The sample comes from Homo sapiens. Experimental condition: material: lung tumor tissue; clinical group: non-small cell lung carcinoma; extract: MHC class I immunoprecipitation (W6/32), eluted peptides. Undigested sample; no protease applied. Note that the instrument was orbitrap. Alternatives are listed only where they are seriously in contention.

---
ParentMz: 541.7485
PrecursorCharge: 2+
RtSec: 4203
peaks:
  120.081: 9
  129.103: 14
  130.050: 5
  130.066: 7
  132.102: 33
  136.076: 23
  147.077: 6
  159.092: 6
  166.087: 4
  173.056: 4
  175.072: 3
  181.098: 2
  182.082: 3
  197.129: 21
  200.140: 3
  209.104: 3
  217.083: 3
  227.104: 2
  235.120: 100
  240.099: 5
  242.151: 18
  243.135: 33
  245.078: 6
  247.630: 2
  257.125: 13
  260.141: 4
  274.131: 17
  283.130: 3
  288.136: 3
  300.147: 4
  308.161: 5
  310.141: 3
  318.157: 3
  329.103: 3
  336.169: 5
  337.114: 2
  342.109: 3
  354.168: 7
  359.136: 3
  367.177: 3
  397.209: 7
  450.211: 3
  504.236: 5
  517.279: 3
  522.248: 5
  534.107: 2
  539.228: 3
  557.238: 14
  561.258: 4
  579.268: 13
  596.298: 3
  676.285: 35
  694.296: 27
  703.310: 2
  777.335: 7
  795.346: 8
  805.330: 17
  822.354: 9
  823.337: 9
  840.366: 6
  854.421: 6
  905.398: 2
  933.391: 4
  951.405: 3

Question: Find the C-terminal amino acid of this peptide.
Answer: Leucine or isoleucine (L/I).

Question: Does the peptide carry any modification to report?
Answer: No.

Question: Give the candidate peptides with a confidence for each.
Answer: HPTWGDEQL (prob. 99%)

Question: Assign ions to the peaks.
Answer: 132.10 y1, 159.09 Imm-W, 173.06 internal-GD, 217.08 internal-DE-CO, 235.12 b2, 242.15 y2-H2O, 243.14 y2-NH3, 245.08 internal-DE, 260.14 internal-TW-CO, 288.14 internal-TW, 318.16 b3-H2O, 336.17 b3, 359.14 internal-WGD, 504.24 y4, 522.25 b4, 557.24 internal-PTWGD, 561.26 y5, 579.27 b5, 676.29 b6-H2O, 694.30 b6, 795.35 a7, 805.33 b7-H2O, 823.34 b7, 933.39 b8-H2O, 951.41 b8

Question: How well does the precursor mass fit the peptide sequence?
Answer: Calculation gives m/z 541.7487, hence an error of -0.4 ppm.

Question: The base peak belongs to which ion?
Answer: Peak at m/z 235.120, assigned b2: the first 2 residues (HP), charge 1+.

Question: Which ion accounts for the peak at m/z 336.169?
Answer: Peak m/z 336.169 -> b3: the first 3 residues (HPT), charge 1+.

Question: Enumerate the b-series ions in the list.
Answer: b2, b3, b4, b5, b6, b7 and b8.